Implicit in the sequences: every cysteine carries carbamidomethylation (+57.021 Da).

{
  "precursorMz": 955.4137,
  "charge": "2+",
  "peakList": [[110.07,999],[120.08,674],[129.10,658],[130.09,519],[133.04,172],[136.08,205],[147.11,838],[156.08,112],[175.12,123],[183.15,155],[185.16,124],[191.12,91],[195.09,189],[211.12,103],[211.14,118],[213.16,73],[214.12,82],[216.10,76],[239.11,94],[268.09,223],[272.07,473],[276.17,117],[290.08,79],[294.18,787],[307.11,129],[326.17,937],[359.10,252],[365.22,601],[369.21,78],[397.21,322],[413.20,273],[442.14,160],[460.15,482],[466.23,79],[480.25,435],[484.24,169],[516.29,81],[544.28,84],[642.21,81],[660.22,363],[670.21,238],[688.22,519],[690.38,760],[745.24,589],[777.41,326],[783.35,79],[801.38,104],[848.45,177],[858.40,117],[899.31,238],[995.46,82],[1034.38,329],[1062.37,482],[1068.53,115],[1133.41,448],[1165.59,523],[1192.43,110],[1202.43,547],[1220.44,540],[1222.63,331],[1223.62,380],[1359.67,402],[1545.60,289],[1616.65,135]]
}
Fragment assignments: 147.11 -> y1 | 294.18 -> y2 | 365.22 -> y3 | 480.25 -> y4 | 690.38 -> y6 | 777.41 -> y7 | 848.45 -> y8 | 1068.53 -> y10 | 1165.59 -> y11 | 1359.67 -> y13 | 290.08 -> b2 | 688.22 -> b5 | 745.24 -> b6 | 899.31 -> b8 | 1062.37 -> b9 | 1133.41 -> b10 | 1220.44 -> b11 | 1545.60 -> b14 | 1616.65 -> b15 | 129.10 -> y1-H2O | 130.09 -> y1-NH3 | 276.17 -> y2-H2O | 272.07 -> b2-H2O | 670.21 -> b5-H2O | 1202.43 -> b11-H2O | 660.22 -> a5 | 1034.38 -> a9 | 183.15 -> int(PL-CO) | 195.09 -> int(HG) | 211.12 -> int(TH-CO) | 211.14 -> int(PL) | 239.11 -> int(TH) | 326.17 -> int(PLD) | 369.21 -> int(ASPL) | 397.21 -> int(PLDA) | 413.20 -> int(SPLD) | 544.28 -> int(PLDAF) | 110.07 -> Imm-H | 120.08 -> Imm-F | 133.04 -> Imm-C(cam) | 136.08 -> Imm-Y
Peptide candidates: {"[+42.0106]-SCCTHGPGYASPLDAFK": "99%"}
Chemical formula: C82H120N22O27S2
Error: -0.3 ppm
Share of listed intensity explained: 82%
Source protein: Methanethiol oxidase (LOC118272627, A0A9R0EMG3)
Taxon: Spodoptera frugiperda
Stretches of unproven order: S1-C2, C3-T4, P12-L13

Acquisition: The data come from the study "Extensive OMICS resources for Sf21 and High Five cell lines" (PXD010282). Species in the dataset: Spodoptera frugiperda and Trichoplusia ni. Sample conditions: strain: Sf21; material: cells; extract: tryptic peptides, high pH reversed-phase prefractionated; method: MaxQuant Andromeda peak list, HCD FTMS. The sample was digested using trypsin. Charge deconvolution was applied to those fragments whose charge was readable.